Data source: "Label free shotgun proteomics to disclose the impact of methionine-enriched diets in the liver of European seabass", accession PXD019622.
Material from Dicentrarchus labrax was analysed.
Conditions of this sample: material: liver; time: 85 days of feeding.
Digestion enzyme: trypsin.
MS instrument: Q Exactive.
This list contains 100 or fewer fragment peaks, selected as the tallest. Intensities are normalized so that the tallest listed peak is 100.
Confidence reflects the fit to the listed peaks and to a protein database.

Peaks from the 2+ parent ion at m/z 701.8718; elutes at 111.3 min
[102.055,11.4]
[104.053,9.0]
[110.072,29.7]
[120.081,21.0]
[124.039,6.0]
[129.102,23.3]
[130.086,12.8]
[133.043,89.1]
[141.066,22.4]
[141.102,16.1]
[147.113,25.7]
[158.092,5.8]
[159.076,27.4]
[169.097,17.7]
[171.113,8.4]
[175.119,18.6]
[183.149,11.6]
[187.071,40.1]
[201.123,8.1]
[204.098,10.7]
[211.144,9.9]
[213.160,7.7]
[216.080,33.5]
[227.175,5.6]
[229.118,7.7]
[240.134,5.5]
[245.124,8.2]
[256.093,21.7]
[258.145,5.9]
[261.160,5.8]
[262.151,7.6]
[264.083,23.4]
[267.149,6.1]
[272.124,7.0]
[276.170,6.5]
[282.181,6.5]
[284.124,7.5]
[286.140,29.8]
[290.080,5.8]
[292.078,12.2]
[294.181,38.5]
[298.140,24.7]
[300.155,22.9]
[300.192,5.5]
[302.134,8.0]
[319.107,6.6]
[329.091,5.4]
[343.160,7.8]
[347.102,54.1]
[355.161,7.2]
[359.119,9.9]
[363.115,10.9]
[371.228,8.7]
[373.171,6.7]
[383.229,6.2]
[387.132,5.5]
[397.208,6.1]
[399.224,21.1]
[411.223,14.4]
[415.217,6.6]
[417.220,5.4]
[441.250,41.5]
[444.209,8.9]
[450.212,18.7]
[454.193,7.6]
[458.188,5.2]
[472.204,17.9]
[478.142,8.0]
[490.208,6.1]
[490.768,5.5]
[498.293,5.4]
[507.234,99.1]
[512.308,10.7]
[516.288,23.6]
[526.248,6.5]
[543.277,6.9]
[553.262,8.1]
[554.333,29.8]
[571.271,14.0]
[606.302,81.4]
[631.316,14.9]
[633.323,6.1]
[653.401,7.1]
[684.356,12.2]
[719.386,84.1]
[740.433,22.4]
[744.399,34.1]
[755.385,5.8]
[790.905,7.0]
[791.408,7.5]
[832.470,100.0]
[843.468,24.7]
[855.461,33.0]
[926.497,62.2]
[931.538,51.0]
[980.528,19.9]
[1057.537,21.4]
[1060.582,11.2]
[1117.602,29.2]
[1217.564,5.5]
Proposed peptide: GDIGEVLLVGGMSR [99%]
Modifications: none | Molecular formula: C59H103N17O20S | Share of listed intensity explained: 37% | Bonds covered: 10 of 13
Matched peaks:
832.470  y8+
507.234  y5+
719.386  y7+
606.302  y6+
931.538  y9+
286.140  b3+
1117.602  y11+
300.155  internal IGE
399.224  internal IGEV
450.212  y4+
175.119  y1+
472.204  b5+
571.271  b6+
684.356  b7+
102.055  immonium E
1060.582  y10+
104.053  immonium M
444.209  a5+
245.124  y2-NH3+
553.262  b6-H2O+
343.160  b4+
262.151  y2+
454.193  b5-H2O+
543.277  a6+
490.208  y5-NH3+
258.145  a3+
158.092  y1-NH3+
Another precursor seems to contribute: GEC[Carbamidomethyl]MADSVLFFK, charge 2, m/z 702.32; its peaks: y1+ 147.113, b2+ 187.071, y2+ 294.181, b3+ 347.102, y3+ 441.250, b4+ 478.142, y4+ 554.333, y5+ 653.401, y6+ 740.433, y7+ 855.461, y8+ 926.497, y9+ 1057.537, y10+ 1217.564